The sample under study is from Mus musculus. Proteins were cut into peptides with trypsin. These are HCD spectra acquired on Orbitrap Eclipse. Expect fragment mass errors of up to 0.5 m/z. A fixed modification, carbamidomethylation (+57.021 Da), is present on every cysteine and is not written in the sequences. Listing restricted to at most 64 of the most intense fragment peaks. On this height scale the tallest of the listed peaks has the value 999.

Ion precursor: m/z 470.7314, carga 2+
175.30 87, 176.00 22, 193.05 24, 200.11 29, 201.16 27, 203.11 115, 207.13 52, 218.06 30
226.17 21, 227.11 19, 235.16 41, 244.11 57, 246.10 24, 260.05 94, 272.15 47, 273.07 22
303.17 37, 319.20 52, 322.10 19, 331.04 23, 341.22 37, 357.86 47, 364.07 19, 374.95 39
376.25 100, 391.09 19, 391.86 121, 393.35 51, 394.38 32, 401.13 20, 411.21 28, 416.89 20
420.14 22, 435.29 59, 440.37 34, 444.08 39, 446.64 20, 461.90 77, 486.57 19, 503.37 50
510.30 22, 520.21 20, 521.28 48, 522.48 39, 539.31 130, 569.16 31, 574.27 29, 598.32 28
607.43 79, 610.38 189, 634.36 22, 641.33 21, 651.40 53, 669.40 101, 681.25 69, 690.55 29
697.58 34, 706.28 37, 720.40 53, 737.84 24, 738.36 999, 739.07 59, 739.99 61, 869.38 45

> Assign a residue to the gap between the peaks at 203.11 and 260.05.
The gap equals 56.94 and corresponds to glycine (G), which has a residue mass of 57.02.

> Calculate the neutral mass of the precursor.
939.448 Da, obtained as 2 × (m/z − 1.00728).

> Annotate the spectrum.
y2 +AK	218.06
y3 +T	319.20
y4 +G	376.25
y5 +Y	539.31
y6 +A	610.38
y8 +GA	738.36
y9 +M	869.38
b2 +AM	203.11
b3 +G	260.05
y2-H2O	200.11
y5-H2O	521.28
y8-H2O	720.40
a2	175.30
a4	303.17

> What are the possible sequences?
AMGAAYGTAK (confident, 99%)

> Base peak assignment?
The ion at m/z 738.36 is y8, corresponding to the last 8 residues (GAAYGTAK), charge 1+.

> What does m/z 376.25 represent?
At m/z 376.25: y4, corresponding to the last 4 residues (GTAK), charge 1+.

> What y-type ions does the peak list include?
y2, y3, y4, y5, y6, y8 and y9.